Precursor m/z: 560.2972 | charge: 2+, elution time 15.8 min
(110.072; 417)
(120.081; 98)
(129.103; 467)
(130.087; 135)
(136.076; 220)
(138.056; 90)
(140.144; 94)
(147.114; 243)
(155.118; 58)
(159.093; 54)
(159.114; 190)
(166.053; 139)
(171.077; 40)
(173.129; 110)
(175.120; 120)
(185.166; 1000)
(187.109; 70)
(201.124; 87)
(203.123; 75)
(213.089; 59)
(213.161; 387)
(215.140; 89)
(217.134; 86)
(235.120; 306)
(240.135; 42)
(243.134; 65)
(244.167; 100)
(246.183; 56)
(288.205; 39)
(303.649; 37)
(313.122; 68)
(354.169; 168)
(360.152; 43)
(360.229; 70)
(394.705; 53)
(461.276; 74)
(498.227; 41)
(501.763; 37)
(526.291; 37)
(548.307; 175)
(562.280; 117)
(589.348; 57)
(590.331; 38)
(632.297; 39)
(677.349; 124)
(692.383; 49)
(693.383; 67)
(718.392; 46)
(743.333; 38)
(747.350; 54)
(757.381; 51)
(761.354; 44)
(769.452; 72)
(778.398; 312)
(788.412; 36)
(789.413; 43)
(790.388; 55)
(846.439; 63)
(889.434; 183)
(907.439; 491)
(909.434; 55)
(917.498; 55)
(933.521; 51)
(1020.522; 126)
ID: VLETESTNVK [99%]
Calculated monoisotopic mass: 1118.5819 Da; Precursor mass error: -1.8 ppm; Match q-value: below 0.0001; Observed mass: 1118.580 Da; Order not shown by the fragments: none
Assigned peaks: 147.114: y1, 246.183: y2, 360.229: y3, 461.276: y4, 548.307: y5, 677.349: y6, 778.398: y7, 907.439: y8, 1020.522: y9, 213.161: b2, 129.103: y1-18, 130.087: y1-17, 889.434: y8-18, 501.763: y9-18^2, 185.166: a2, 215.140: internal LE-28, 243.134: internal LE

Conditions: Protease used: trypsin. Which fragmentation method? HCD.